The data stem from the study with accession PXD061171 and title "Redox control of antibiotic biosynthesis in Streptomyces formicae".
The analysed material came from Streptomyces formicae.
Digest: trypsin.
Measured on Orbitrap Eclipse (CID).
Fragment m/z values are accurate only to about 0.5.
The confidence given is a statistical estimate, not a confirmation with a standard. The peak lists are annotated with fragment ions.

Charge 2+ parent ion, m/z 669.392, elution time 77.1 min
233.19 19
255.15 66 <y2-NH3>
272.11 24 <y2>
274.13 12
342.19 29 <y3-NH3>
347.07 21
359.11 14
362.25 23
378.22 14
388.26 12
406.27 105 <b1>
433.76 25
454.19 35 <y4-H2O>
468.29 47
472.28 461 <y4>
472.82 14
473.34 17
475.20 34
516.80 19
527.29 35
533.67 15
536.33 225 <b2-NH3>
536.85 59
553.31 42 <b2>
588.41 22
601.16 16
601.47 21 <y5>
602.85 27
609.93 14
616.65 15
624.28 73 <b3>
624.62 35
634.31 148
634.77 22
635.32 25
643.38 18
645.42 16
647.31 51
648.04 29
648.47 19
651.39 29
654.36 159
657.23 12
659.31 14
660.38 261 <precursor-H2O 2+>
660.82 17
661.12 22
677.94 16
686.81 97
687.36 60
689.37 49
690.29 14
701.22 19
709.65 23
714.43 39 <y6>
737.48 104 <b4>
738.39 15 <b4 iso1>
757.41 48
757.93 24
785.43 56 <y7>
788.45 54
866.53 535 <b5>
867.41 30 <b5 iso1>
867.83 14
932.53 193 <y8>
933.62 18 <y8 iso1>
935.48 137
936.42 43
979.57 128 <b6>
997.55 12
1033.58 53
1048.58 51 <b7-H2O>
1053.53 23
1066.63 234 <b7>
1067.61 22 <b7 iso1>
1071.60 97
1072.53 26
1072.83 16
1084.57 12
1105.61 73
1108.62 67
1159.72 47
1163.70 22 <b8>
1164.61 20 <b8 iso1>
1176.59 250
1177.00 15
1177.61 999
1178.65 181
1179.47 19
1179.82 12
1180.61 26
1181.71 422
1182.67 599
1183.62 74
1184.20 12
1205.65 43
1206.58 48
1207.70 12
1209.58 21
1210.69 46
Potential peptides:
  [TMTpro]-TFALELSPR (0.99)
Monoisotopic mass: 1336.7675 Da
Source protein: Dehydrogenases with different specificities (Related to short-chain alcohol dehydrogenases) (KY5_0485c, A0A291Q1V3)
Precursor neutral mass: 1336.769 Da
Order not fixed by the main ion series: none